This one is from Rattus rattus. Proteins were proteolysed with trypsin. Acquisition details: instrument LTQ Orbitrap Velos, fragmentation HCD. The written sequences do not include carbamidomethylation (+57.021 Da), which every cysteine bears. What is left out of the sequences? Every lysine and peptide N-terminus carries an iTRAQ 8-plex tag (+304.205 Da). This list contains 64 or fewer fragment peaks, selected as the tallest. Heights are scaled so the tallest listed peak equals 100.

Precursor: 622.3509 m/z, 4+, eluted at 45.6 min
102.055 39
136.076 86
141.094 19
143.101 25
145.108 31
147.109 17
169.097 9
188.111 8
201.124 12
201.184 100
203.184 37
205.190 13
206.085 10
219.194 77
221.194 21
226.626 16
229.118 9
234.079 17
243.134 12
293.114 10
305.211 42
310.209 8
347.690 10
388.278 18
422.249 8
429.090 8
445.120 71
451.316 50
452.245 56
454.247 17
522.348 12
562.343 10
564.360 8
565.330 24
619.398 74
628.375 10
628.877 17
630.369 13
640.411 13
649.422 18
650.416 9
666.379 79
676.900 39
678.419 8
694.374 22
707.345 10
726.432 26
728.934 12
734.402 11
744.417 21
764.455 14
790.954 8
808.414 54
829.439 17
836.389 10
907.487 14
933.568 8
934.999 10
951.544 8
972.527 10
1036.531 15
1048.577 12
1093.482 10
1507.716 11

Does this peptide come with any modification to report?
Yes, report oxidation on M1.

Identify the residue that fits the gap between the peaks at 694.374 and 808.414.
The spacing of 114.040 matches asparagine (N), whose residue mass is 114.043.

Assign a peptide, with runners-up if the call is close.
* M(ox)LENVEVNGEKPAK | 0.90

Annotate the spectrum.
102.055 [immonium E], 305.211 [tag ion], 310.209 [y3++], 451.316 [y1], 452.245 [b1], 522.348 [y2], 565.330 [b2], 619.398 [y3], 630.369 [b3-CH4SO], 666.379 [a3], 694.374 [b3], 744.417 [b4-CH4SO], 808.414 [b4], 907.487 [b5], 972.527 [b6-CH4SO], 1036.531 [b6]

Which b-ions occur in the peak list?
b1, b2, b3, b4, b5 and b6.

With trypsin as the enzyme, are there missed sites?
Zero.

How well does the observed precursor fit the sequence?
The theoretical m/z is 622.3567, which gives an error of -9.4 ppm.

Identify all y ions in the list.
y1, y2 and y3.